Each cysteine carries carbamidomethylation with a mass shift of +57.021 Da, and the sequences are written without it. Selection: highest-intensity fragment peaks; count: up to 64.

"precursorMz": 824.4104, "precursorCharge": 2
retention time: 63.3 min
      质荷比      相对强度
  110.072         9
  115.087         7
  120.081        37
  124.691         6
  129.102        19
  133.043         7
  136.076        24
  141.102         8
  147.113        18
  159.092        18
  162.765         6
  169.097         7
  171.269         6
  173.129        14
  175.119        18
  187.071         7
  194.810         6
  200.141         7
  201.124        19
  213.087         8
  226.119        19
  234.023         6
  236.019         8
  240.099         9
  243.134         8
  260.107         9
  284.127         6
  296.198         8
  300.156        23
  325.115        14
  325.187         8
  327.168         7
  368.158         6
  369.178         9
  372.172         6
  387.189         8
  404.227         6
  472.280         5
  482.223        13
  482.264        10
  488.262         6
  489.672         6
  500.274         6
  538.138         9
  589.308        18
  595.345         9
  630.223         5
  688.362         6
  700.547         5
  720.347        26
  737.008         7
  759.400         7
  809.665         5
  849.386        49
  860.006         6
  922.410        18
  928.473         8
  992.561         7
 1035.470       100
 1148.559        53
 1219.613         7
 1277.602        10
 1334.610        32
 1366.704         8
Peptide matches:
1) LSLGELWEMTQGQR [0.99]
Calculated monoisotopic mass: 1646.8086 Da
Bond coverage: 10 of 13
Measured neutral mass: 1646.806 Da
Residues whose order the peaks leave open: L1-S2, Q11-Q13
Fragment matches: 159.09 (immonium W), 173.13 (a2), 175.12 (y1), 187.07 (internal GE), 201.12 (b2), 243.13 (internal EL), 296.20 (b3-H2O), 300.16 (internal LGE), 387.19 (internal SLGE), 472.28 (a5), 482.26 (b5-H2O), 488.26 (y4), 500.27 (b5), 589.31 (y5), 595.35 (b6-H2O), 720.35 (y6), 849.39 (y7), 928.47 (b8), 1035.47 (y8), 1148.56 (y9), 1277.60 (y10), 1334.61 (y11)

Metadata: Conditions of this sample: organism: Brassica napus; material: rapeseed protein isolate; extract: alkaline extraction, acid precipitation, soluble at pH 7.2, ultrafiltration 3 kDa. Peptides were generated by digestion with trypsin. The mass spectrometer used was Orbitrap Exploris 480, with HCD as the fragmentation method.